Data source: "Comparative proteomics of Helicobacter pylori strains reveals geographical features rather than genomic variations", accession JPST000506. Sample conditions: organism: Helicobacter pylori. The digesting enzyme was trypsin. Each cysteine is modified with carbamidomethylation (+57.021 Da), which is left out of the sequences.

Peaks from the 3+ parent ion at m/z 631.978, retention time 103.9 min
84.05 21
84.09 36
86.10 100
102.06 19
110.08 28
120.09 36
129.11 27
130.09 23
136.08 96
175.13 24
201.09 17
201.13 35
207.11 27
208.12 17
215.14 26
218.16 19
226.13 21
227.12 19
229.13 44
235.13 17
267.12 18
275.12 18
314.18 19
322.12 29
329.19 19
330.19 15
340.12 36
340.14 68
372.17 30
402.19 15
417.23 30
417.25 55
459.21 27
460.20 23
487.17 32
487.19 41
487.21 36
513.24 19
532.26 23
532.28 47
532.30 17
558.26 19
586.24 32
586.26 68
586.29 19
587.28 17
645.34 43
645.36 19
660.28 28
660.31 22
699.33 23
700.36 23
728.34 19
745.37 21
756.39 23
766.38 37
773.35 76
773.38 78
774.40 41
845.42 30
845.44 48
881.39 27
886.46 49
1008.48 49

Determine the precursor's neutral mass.
Evaluating 3 × (m/z − 1.00728) gives 1892.912 Da.

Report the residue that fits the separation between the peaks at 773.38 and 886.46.
The gap comes to 113.08. The residue that fits is leucine or isoleucine (L/I), residue mass 113.08.

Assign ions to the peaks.
* 417.25 = y3
* 532.28 = y4
* 645.36 = y5
* 774.40 = y6
* 845.44 = y7
* 1008.48 = y8
* 402.19 = b4
* 660.28 = b6
* 773.38 = b7
* 886.46 = b8
* 314.18 = y5-18(2+)
* 756.39 = y6-18
* 513.24 = b5-18
* 322.12 = b6-17(2+)
* 745.37 = a7
* 460.20 = internal SDKE

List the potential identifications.
ASDKEEILYAEIDLER [99%]
Probably mixed in: DSHFVILAEDGNTFEAK, 3+, precursor 631.64. Ions: y2 218.16, b3 340.12, b4 487.19, b5 586.26, y7 766.38, y8 881.39